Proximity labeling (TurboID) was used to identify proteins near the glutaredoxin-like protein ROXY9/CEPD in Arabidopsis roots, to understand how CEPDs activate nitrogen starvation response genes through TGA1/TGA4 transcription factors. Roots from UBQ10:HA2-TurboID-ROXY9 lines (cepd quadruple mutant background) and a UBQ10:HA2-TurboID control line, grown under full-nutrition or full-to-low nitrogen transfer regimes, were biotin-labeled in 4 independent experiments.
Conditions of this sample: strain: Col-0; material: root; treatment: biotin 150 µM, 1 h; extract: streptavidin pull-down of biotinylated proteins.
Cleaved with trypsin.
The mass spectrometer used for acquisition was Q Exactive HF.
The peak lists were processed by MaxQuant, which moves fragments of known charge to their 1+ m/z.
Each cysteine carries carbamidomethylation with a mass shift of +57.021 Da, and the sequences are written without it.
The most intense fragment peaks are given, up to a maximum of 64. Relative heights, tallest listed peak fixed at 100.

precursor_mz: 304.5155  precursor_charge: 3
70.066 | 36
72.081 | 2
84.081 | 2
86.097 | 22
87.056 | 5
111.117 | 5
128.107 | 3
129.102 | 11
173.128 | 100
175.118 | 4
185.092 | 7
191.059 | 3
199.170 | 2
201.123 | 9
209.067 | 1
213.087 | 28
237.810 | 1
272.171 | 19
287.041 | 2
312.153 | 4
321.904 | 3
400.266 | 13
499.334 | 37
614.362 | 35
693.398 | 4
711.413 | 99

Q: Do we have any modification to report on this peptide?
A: None to report.

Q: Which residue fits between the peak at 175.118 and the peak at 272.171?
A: Spacing 97.053 -> proline (P), residue mass 97.053.

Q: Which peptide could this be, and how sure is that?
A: SLPDVKPR
Confidence: 99%

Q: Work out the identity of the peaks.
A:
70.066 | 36 [imm(P)]
72.081 | 2 [imm(V)]
84.081 | 2 [imm(K-17)]
86.097 | 22 [imm(L/I)]
87.056 | 5 [?]
111.117 | 5 [?]
128.107 | 3 [?]
129.102 | 11 [?]
173.128 | 100 [a(2)]
175.118 | 4 [y(1)]
185.092 | 7 [internal PD-28]
191.059 | 3 [?]
199.170 | 2 [?]
201.123 | 9 [b(2)]
209.067 | 1 [?]
213.087 | 28 [internal PD]
237.810 | 1 [y(6)^3+]
272.171 | 19 [y(2)]
287.041 | 2 [?]
312.153 | 4 [internal PDV]
321.904 | 3 [?]
400.266 | 13 [y(3)]
499.334 | 37 [y(4)]
614.362 | 35 [y(5)]
693.398 | 4 [y(6)-18]
711.413 | 99 [y(6)]